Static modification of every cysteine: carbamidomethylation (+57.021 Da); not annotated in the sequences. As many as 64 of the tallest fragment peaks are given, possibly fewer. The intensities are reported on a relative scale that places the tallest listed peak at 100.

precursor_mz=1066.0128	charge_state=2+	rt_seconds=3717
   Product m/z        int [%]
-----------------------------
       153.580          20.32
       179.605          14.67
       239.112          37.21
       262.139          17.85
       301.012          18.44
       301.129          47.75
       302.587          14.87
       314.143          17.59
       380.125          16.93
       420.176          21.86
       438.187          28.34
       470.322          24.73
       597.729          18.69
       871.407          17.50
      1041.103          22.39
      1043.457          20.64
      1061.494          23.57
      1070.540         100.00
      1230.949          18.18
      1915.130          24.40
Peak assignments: 239.112: HT internal, 262.139: y2, 301.129: b2, 314.143: GGQA internal, 420.176: b3-H2O, 438.187: b3, 1070.540: y11
Top hit: YHHTFEFVPGDIGGQAIDK [weak, 60%]
Neutral mass: 2130.011 Da

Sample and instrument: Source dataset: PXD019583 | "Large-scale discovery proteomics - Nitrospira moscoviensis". The sample comes from Nitrospira moscoviensis. Experimental condition: run type: fraction series; strain: M-1; genome: NZ_CP011801.1; material: cells; medium: NOB mineral salts medium with nitrite; setting: membrane bioreactor, steady state; extract: soluble protein fraction, high pH reversed-phase fractionated; fraction: high pH fraction 5. Digestion enzyme: trypsin. Acquisition instrument: Q Exactive.